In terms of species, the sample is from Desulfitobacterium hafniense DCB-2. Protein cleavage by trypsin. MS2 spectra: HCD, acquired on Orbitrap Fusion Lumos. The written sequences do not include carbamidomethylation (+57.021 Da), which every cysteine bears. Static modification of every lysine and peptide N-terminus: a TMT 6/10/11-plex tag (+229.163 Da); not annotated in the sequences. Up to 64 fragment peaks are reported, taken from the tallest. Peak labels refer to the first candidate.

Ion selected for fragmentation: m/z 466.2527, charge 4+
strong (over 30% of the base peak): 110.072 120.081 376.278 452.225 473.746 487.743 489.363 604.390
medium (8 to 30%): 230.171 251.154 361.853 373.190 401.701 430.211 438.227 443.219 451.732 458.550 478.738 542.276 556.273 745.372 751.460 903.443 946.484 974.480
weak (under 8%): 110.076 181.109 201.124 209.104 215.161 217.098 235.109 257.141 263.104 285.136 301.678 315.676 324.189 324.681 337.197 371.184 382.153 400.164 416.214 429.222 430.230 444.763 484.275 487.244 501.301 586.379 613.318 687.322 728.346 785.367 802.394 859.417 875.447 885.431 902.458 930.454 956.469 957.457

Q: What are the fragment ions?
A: y1 +K = 376.278, y2 +L = 489.363, y3 +D = 604.390, y4 +F = 751.460, y5 2+ +H = 444.763, b2 +RD = 501.301, b2 2+ = 251.154, b3 2+ +E = 315.676, b4 +N(+0.98) = 745.372, b4 2+ = 373.190, b5 +G = 802.394, b5 2+ = 401.701, b6 +T = 903.443, b6 2+ = 452.225, b7 +A = 974.480, b7 2+ = 487.743, b8 2+ +H = 556.273, b8 3+ = 371.184, b10 2+ +FD = 687.322, b10 3+ = 458.550, y3-H2O = 586.379, b2-NH3 = 484.275, b3-NH3 = 613.318, b4-NH3 = 728.346, b5-NH3 = 785.367, b6-H2O = 885.431, b6-H2O 2+ = 443.219, b7-H2O = 956.469, b7-NH3 = 957.457, b7-H2O 2+ = 478.738, a6 = 875.447, a7 = 946.484, int(AH-CO) = 181.109, int(AH) = 209.104, int(FD-CO) = 235.109, int(HF-CO) = 257.141, int(FD) = 263.104, int(HF) = 285.136, int(HFD) = 400.164, imm H = 110.072, imm F = 120.081, whole tag = 230.171

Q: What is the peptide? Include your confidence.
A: RDEN(+0.98)GTAHFDLK - 0.99

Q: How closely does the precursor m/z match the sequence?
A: The computed m/z is 466.2507; the error is therefore +4.4 ppm.

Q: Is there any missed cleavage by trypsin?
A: The number of missed sites is 1: after R1.